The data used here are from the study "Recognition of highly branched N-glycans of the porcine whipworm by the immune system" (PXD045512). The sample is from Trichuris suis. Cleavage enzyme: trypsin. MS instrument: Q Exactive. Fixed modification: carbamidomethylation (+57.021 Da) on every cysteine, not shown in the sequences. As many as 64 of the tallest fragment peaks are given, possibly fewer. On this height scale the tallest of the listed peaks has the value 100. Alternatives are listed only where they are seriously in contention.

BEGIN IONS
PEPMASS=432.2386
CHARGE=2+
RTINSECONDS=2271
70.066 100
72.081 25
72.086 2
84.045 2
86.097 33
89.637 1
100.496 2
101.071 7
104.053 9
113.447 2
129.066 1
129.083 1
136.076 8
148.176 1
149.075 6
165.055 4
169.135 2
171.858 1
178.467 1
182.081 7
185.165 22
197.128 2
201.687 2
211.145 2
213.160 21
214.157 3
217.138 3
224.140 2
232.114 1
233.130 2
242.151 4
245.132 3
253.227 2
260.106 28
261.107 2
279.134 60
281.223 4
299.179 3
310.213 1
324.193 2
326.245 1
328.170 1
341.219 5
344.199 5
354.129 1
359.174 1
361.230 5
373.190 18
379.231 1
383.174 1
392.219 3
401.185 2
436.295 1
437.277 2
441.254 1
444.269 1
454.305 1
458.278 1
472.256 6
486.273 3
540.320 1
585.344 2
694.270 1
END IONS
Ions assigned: immonium P (70.066) | immonium V (72.081) | immonium Q-NH3 (84.045) | immonium L/I (86.097) | immonium Q (101.071) | immonium M (104.053) | immonium Y (136.076) | y(1)+ (182.081) | a(2)+ (185.165) | int(LP) (211.145) | b(2)+ (213.160) | int(LM-CO) (217.138) | int(MQ-CO) (232.114) | int(QL) (242.151) | int(LM) (245.132) | int(MQ) (260.106) | y(2)+ (279.134) | b(3)+ (344.199) | int(LMQ) (373.190) | y(3)+ (392.219) | b(4)+ (472.256) | int(LMQL) (486.273) | b(5)+ (585.344)
Candidate peptides:
  VLMQLPY	90%
Formula: C41H66N8O10S | Monoisotopic mass: 862.4623 Da | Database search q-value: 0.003 | Precursor neutral mass: 862.463 Da